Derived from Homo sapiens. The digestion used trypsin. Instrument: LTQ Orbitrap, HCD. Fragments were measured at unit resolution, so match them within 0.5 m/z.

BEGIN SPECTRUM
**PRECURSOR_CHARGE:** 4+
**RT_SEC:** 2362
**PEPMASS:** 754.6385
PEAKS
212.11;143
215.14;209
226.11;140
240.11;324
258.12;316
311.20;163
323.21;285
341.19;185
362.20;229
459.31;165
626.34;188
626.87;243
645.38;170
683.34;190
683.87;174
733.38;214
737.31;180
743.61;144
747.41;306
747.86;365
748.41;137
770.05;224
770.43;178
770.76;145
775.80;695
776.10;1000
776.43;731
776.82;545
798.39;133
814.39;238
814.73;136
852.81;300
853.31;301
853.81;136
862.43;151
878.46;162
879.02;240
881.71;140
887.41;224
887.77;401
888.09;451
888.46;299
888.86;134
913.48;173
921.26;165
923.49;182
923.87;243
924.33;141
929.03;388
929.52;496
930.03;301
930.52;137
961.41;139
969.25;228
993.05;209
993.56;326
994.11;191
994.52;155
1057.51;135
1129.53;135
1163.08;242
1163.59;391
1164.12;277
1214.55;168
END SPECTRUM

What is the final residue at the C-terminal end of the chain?
The residue is arginine (R).

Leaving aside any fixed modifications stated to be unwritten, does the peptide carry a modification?
Nope.

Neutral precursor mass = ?
Taking the proton mass 1.00728 off the m/z and then multiplying by 4 gives 3014.525 Da.

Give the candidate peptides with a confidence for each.
TLFVKGLSEDTTEETLKESFDGSVRAR, 99%

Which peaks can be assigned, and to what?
{"215.14": "b2", "323.21": "y6^2+", "362.20": "b3", "645.38": "y6", "733.38": "y13^2+", "776.10": "b14^2+", "798.39": "y14^2+", "852.81": "y23^3+", "862.43": "y15^2+", "1129.53": "y20^2+", "1214.55": "b22^2+ or y22^2+"}